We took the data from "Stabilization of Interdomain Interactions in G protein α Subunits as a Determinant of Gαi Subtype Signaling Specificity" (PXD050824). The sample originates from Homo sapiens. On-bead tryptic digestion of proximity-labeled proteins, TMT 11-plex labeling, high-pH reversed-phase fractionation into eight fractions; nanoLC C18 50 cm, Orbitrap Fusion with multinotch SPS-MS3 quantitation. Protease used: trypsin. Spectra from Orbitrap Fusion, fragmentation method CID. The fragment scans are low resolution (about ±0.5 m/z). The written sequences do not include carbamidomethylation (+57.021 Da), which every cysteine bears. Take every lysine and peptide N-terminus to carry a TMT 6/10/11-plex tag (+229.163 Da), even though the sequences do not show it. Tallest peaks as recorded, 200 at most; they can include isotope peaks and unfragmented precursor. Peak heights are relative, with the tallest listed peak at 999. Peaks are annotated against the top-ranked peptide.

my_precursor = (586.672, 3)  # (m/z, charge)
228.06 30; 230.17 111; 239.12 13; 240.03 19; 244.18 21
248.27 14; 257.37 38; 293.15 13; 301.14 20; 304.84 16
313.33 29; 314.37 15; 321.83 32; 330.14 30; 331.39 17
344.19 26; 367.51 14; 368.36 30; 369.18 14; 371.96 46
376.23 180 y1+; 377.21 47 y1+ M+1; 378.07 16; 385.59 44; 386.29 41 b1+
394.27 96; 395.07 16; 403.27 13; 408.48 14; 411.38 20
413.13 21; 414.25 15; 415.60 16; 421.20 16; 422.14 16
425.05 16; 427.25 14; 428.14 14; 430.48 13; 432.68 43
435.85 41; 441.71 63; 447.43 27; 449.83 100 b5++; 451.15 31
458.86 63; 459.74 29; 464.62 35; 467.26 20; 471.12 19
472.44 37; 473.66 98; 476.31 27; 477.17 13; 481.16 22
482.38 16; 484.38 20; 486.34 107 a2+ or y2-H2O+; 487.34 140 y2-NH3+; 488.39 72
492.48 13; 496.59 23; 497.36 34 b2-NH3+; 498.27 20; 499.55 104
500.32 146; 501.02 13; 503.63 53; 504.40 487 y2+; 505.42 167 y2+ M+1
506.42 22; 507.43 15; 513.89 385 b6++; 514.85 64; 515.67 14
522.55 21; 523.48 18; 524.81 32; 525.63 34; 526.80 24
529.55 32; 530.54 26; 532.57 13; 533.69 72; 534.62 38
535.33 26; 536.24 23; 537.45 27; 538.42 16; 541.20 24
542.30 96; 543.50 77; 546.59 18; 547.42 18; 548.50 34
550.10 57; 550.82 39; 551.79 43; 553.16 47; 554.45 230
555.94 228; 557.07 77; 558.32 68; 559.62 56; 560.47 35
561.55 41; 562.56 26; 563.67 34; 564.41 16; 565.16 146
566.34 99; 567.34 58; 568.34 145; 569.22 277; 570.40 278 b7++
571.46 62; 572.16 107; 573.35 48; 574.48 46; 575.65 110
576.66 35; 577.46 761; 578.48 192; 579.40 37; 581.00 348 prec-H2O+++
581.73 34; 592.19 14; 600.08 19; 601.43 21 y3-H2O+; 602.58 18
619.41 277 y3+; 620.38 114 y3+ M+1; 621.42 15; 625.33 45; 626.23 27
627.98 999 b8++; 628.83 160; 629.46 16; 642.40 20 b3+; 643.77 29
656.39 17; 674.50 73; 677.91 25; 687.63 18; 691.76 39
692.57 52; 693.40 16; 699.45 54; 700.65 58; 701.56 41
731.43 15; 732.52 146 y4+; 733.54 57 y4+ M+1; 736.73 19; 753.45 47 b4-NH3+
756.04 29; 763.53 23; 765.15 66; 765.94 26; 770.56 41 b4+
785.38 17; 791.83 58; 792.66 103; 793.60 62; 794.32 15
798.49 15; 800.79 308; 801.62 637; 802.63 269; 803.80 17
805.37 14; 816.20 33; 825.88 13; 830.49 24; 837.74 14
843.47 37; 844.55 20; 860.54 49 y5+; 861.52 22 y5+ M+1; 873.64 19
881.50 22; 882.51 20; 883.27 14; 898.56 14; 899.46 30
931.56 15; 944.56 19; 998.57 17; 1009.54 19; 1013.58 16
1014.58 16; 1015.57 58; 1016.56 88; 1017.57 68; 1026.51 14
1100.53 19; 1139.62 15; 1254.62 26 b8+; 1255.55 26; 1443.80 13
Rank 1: RQQQQQLDQK, 99%
Mods: only the fixed ones
Formula: C68[13C]8H130N22[15N]2O23
Matched intensity: 32%
Backbone bonds with an ion: 8 of 9
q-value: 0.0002
From protein: Protein HIRA (HIRA, P54198)
Position in protein: 407-416